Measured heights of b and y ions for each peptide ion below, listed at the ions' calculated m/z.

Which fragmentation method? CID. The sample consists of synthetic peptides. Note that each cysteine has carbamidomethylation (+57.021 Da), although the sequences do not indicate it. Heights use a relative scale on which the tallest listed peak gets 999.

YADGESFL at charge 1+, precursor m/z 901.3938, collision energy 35
279.170 31 "y2"
350.135 65 "b3"
366.202 41 "y3"
407.156 22 "b4"
495.245 35 "y4"
536.199 295 "b5"
552.266 102 "y5"
623.231 379 "b6"
667.293 120 "y6"
738.330 11 "y7"
770.299 999 "b7"

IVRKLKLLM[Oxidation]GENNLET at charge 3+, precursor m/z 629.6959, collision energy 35
185.134 3 "b3 2+"
213.160 33 "b2"
249.108 16 "y2"
249.182 16 "b4 2+"
305.724 1 "b5 2+"
362.192 1 "y3"
369.261 2 "b3"
369.771 2 "b6 2+"
426.313 1 "b7 2+"
476.235 1 "y4"
482.855 7 "b8 2+"
497.356 1 "b4"
556.373 13 "b9 2+"
584.884 40 "b10 2+"
590.278 999 "y5"
610.440 4 "b5"
649.405 13 "b11 2+"
695.866 1 "y12 2+"
706.426 8 "b12 2+"
738.535 2 "b6"
759.913 4 "y13 2+"
763.448 154 "b13 2+"
776.342 2 "y7"
819.990 658 "b14 2+"
837.964 2 "y14 2+"
851.619 2 "b7"
884.511 399 "b15 2+"
887.498 2 "y15 2+"
923.378 1 "y8"
964.703 1 "b8"
1111.738 1 "b9"
1411.845 1 "b12"

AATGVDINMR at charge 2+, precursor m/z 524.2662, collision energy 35
175.119 16 "y1"
244.129 19 "b3"
301.151 7 "b4"
306.159 8 "y2"
374.195 19 "y6 2+"
400.219 176 "b5"
402.705 5 "y7 2+"
420.202 43 "y3"
453.229 203 "y8 2+"
515.246 999 "b6"
533.286 39 "y4"
628.330 27 "b7"
648.313 143 "y5"
742.373 11 "b8"
747.382 45 "y6"
804.403 52 "y7"
873.413 16 "b9"
905.451 19 "y8"
976.488 1 "y9"

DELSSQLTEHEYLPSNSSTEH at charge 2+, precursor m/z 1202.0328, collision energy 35
358.161 5 "b3"
386.167 19 "y3"
445.193 6 "b4"
473.199 23 "y4"
532.225 1 "b5"
560.231 40 "y5"
632.278 10 "y11 2+"
635.283 1 "b11 2+"
660.284 11 "b6"
674.274 36 "y6"
700.807 5 "y12 2+"
761.306 41 "y7"
765.329 1 "y13 2+"
773.357 31 "b13 2+"
773.368 31 "b7"
815.853 3 "y14 2+"
858.359 991 "y8"
865.399 3 "b15 2+"
872.395 11 "y15 2+"
874.415 13 "b8"
922.421 3 "b16 2+"
936.424 12 "y16 2+"
965.937 2 "b17 2+"
971.443 207 "y9"
979.940 39 "y17 2+"
1003.458 17 "b9"
1009.453 2 "b18 2+"
1023.456 59 "y18 2+"
1059.977 3 "b19 2+"
1079.998 90 "y19 2+"
1124.498 20 "b20 2+"
1134.506 137 "y10"
1140.517 108 "b10"
1144.519 157 "y20 2+"
1263.549 76 "y11"
1269.559 167 "b11"
1400.608 160 "y12"
1432.623 310 "b12"
1529.650 69 "y13"
1545.707 999 "b13"
1630.698 105 "y14"
1642.760 17 "b14"
1729.792 14 "b15"
1743.782 44 "y15"
1843.834 31 "b16"
1871.841 3 "y16"
1930.866 20 "b17"
1958.873 4 "y17"

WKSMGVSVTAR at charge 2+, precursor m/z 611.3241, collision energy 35
175.119 6 "y1"
246.156 8 "y2"
267.156 1 "y5 2+"
295.641 2 "b5 2+"
315.182 133 "b2"
345.176 2 "b6 2+"
345.201 2 "y7 2+"
347.204 28 "y3"
402.214 49 "b3"
438.226 3 "b8 2+"
446.272 30 "y4"
454.237 6 "y9 2+"
518.284 140 "y10 2+"
524.268 16 "b10 2+"
533.254 156 "b4"
533.304 156 "y5"
590.276 27 "b5"
632.373 43 "y6"
689.344 239 "b6"
689.394 239 "y7"
776.376 16 "b7"
820.435 178 "y8"
875.444 20 "b8"
907.467 999 "y9"
976.492 13 "b9"
1035.562 11 "y10"
1047.529 25 "b10"

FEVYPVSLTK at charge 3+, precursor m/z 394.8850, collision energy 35
147.113 96 "y1"
181.126 10 "y3 2+"
248.160 84 "y2"
274.176 52 "y5 2+"
277.118 434 "b2"
322.703 318 "y6 2+"
361.245 80 "y3"
376.187 299 "b3"
404.234 213 "y7 2+"
448.277 999 "y4"
453.768 173 "y8 2+"
539.250 281 "b4"
547.345 135 "y5"
636.303 398 "b5"
644.398 290 "y6"
735.371 50 "b6"
807.461 12 "y7"
822.403 5 "b7"

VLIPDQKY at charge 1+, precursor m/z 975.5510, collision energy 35
310.176 16 "y2"
326.244 7 "b3"
423.297 4 "b4"
438.235 106 "y3"
538.324 6 "b5"
553.262 65 "y4"
650.314 999 "y5"
666.382 58 "b6"
763.398 150 "y6"
794.477 55 "b7"
876.483 10 "y7"

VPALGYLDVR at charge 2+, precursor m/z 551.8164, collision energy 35
175.119 41 "y1"
197.128 34 "b2"
268.166 56 "b3"
274.187 323 "y2"
333.184 1 "y5 2+"
381.250 86 "b4"
389.214 162 "y3"
418.237 10 "y7 2+"
438.271 55 "b5"
502.282 999 "y9 2+"
502.298 999 "y4"
601.334 41 "b6"
665.362 104 "y5"
714.419 83 "b7"
722.383 466 "y6"
829.445 334 "b8"
835.467 158 "y7"
906.504 188 "y8"
928.514 30 "b9"
1003.557 24 "y9"

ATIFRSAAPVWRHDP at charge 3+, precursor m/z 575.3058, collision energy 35
173.092 15 "b2"
231.098 25 "y2"
286.176 7 "b3"
295.176 7 "b5 2+"
338.692 3 "b6 2+"
355.672 14 "y5 2+"
368.156 8 "y3"
374.211 26 "b7 2+"
405.206 45 "y6 2+"
433.245 16 "b4"
453.733 212 "y7 2+"
458.256 67 "b9 2+"
489.251 49 "y8 2+"
524.258 63 "y4"
568.286 1 "y10 2+"
589.346 13 "b5"
600.830 8 "b11 2+"
646.336 39 "y11 2+"
676.378 26 "b6"
678.880 66 "b12 2+"
710.337 143 "y5"
719.871 115 "y12 2+"
747.410 259 "b13 2+"
747.415 259 "b7"
776.413 182 "y13 2+"
804.923 999 "b14 2+"
809.405 56 "y6"
818.452 304 "b8"
826.936 18 "y14 2+"
906.458 91 "y7"
915.505 2 "b9"
977.495 8 "y8"
1014.573 20 "b10"

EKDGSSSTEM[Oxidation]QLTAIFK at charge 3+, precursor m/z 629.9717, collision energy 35
187.090 8 "b3 2+"
204.136 12 "y3 2+"
215.600 8 "b4 2+"
258.145 29 "b2"
259.116 23 "b5 2+"
290.179 27 "y5 2+"
294.181 496 "y2"
346.148 25 "b7 2+"
346.721 25 "y6 2+"
373.172 23 "b3"
396.672 28 "b8 2+"
407.265 198 "y3"
410.750 38 "y7 2+"
461.193 60 "b9 2+"
478.302 340 "y4"
484.268 549 "y8 2+"
517.225 137 "b5"
534.711 219 "b10 2+"
548.789 266 "y9 2+"
579.350 999 "y5"
598.740 160 "b11 2+"
599.313 421 "y10 2+"
604.257 88 "b6"
642.829 105 "y11 2+"
655.282 181 "b12 2+"
686.345 121 "y12 2+"
691.289 63 "b7"
692.434 746 "y6"
705.806 107 "b13 2+"
729.861 40 "y13 2+"
741.325 148 "b14 2+"
758.372 52 "y14 2+"
792.337 90 "b8"
797.867 279 "b15 2+"
815.885 194 "y15 2+"
820.493 522 "y7"
871.401 338 "b16 2+"
921.380 133 "b9"
967.528 234 "y8"
1068.415 49 "b10"
1096.571 39 "y9"
1197.618 13 "y10"
1284.650 2 "y11"
1309.558 3 "b12"
1371.682 2 "y12"
1410.605 2 "b13"
1481.642 2 "b14"

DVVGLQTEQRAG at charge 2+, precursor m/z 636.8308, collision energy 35
215.103 68 "b2"
303.178 124 "y3"
314.171 89 "b3"
331.167 8 "y6 2+"
371.193 77 "b4"
395.196 24 "y7 2+"
431.236 178 "y4"
451.738 52 "y8 2+"
480.249 63 "y9 2+"
484.277 235 "b5"
529.783 553 "y10 2+"
560.279 144 "y5"
563.796 945 "b10 2+"
579.317 329 "y11 2+"
599.315 999 "b11 2+"
612.335 200 "b6"
661.326 245 "y6"
713.383 96 "b7"
789.385 306 "y7"
842.425 121 "b8"
902.469 78 "y8"
959.490 353 "y9"
970.484 106 "b9"
1058.559 32 "y10"
1126.585 30 "b10"
1157.627 1 "y11"
1197.622 1 "b11"

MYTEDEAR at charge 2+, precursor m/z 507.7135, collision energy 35
175.119 10 "y1"
245.616 1 "y4 2+"
246.156 59 "y2"
295.111 307 "b2"
310.138 2 "y5 2+"
360.662 25 "y6 2+"
375.199 42 "y3"
396.159 72 "b3"
442.193 29 "y7 2+"
490.226 156 "y4"
525.201 17 "b4"
619.268 143 "y5"
640.228 22 "b5"
720.316 999 "y6"
769.271 16 "b6"
840.308 6 "b7"
883.379 142 "y7"